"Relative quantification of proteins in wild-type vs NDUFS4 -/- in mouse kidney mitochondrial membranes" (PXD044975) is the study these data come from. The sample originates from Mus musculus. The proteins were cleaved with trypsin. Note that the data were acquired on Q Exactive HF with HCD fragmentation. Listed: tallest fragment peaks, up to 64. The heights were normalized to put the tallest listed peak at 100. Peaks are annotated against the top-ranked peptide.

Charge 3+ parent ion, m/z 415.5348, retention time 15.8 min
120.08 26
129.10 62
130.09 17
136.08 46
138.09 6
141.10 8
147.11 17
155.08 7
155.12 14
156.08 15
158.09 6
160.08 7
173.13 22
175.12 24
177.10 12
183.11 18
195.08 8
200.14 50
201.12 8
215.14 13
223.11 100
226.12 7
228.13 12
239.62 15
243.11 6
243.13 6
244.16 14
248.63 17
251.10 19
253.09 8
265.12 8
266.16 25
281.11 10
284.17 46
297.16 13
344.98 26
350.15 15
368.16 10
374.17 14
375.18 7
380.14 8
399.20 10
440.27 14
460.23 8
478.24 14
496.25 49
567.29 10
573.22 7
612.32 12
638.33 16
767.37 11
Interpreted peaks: y1-H2O at 129.10, y1-NH3 at 130.09, Y immonium at 136.08, y1 at 147.11, a2 at 200.14, b2 at 228.13, y4-H2O^2+ at 239.62, y4^2+ at 248.63, y2-H2O at 266.16, y2 at 284.17, b3-H2O at 297.16, PDH internal at 350.15, y7-H2O^2+ at 375.18, SYE internal at 380.14, y3 at 399.20, y4-H2O at 478.24, y4 at 496.25, y5 at 567.29, y6 at 638.33, y7 at 767.37
Best match: NLSYEAAPDHK
Confidence in the match: 99%
PTMs: none
Theoretical neutral mass: 1243.5833 Da
Explained intensity: 50%
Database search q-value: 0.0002
Species: Mus musculus
Order not fixed by the main ion series: N1-L2, S3-Y4